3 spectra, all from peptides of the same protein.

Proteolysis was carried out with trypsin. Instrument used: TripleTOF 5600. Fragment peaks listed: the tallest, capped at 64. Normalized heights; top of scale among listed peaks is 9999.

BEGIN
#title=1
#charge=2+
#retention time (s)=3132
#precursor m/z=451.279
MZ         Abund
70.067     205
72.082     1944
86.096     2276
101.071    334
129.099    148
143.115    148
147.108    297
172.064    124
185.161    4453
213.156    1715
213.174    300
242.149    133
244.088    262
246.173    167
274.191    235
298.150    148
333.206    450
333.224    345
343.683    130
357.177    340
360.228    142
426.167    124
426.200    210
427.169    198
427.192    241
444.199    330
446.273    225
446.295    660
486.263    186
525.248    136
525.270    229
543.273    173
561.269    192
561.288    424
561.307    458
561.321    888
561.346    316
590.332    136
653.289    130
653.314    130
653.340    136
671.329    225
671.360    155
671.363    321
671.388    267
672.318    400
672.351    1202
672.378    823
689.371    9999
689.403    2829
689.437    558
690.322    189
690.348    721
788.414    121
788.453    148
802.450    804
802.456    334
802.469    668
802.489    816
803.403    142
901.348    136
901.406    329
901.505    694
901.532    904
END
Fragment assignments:
* 689.371 = y6
* 185.161 = a2
* 86.096 = immonium L/I
* 72.082 = immonium V
* 213.156 = b2
* 672.351 = y6-NH3
* 901.532 = p
* 561.321 = y5
* 802.469 = y7
* 446.295 = y4
* 333.206 = y3
* 101.071 = immonium Q
* 444.199 = int. QDLS
* 671.363 = y6-H2O
* 147.108 = y1
* 244.088 = int. QD
* 246.173 = y2
* 129.099 = y1-H2O
* 242.149 = int. IQ
Shortlist:
1) VIQDLSVK: 99%

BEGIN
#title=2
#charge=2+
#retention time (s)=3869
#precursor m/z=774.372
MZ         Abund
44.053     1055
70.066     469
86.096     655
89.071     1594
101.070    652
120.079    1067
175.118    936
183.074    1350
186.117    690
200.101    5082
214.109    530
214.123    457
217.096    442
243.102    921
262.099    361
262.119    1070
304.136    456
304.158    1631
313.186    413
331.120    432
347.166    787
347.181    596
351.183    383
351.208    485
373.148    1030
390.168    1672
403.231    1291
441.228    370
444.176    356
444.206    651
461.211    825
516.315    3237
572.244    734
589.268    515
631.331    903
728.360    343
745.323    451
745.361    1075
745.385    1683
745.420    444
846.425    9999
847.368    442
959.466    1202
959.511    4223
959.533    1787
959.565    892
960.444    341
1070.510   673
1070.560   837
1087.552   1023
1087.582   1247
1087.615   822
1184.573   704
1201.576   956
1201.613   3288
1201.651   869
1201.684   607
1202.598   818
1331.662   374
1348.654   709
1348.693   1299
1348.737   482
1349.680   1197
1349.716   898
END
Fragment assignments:
* 846.425 = y7
* 200.101 = b2
* 959.511 = y8
* 1201.613 = y10
* 516.315 = y4
* 745.385 = y6
* 390.168 = int. QFN
* 304.158 = y2
* 183.074 = b2-NH3
* 1348.693 = y11
* 403.231 = y3
* 1087.582 = y9
* 1349.680 = y11 13C
* 262.119 = int. FN
* 120.079 = immonium F
* 175.118 = y1
* 631.331 = y5
* 1349.716 = y11 13C
* 1070.560 = y9-NH3
* 461.211 = b4
* 1202.598 = y10 13C
* 347.166 = b3
* 572.244 = b5-NH3
* 1184.573 = y10-NH3
* 86.096 = immonium L/I
* 101.070 = immonium Q
* 444.206 = int. LTND
* 589.268 = b5
* 331.120 = int. TND
* 1331.662 = y11-NH3
* 444.176 = b4-NH3
* 728.360 = y6-NH3
Shortlist:
1) AQFNQLTNDLVER: 99%

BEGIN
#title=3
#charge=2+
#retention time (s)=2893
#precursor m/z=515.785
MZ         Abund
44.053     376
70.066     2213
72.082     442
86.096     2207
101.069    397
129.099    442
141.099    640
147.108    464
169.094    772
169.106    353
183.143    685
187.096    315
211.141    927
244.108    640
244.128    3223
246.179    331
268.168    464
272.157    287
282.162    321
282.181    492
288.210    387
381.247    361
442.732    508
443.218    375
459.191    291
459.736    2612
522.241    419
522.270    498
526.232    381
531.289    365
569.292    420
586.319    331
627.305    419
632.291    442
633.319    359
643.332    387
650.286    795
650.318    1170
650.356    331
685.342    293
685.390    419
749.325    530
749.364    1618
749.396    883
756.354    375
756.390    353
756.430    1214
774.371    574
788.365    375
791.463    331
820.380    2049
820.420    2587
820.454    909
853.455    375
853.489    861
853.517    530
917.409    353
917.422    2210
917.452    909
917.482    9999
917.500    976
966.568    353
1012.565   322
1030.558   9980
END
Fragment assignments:
* 917.482 = y8
* 1030.558 = p
* 820.420 = y7
* 70.066 = immonium P
* 86.096 = immonium L/I
* 756.430 = y7-CH4SO
* 650.318 = y5
* 211.141 = b2
* 820.454 = b8-CH4SO
* 749.396 = y6
* 183.143 = a2
* 522.270 = y4
* 282.181 = b3
* 147.108 = y1
* 268.168 = int. PAV
* 632.291 = y5-H2O
* 72.082 = immonium V
* 129.099 = y1-H2O
* 685.390 = y6-CH4SO
* 101.069 = immonium Q
* 381.247 = b4
* 246.179 = y2
* 586.319 = y5-CH4SO
Shortlist:
1) IPAVQEM(ox)VK: 99%

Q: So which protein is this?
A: Chaperone protein DnaK (dnaK, A5VJE7, Limosilactobacillus reuteri).

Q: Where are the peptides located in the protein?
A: AQFNQLTNDLVER (276-288), IPAVQEMVK (319-327), VIQDLSVK (567-574).

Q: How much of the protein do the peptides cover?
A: 30 of 621 amino acid residues (5%).